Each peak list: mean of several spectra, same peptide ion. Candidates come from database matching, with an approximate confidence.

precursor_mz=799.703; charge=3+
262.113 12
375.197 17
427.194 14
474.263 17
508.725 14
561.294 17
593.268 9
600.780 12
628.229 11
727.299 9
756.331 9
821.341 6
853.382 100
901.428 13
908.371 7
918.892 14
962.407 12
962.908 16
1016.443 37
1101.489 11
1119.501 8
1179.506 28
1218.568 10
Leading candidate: FNIVSPGADMSVYYPYTETDK
Confidence: very high, 99%
PTMs: none
Formula: C109H157N23O36S
Explained intensity: 89%
Cleavages seen: 11 of 20
Protein's organism: Zea mays
Assigned peaks: [(593.27, "y5"), (756.33, "y6"), (853.38, "y7"), (427.19, "y7++"), (1016.44, "y8"), (508.73, "y8++"), (1179.51, "y9"), (918.89, "y16++"), (962.41, "y17++"), (262.11, "b2"), (375.20, "b3"), (474.26, "b4"), (561.29, "b5"), (901.43, "b9"), (1119.50, "b11"), (1218.57, "b12"), (1101.49, "b11-H2O"), (962.91, "y17++ isotope")]

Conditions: This one is from Zea mays. Precursors were fragmented using CID.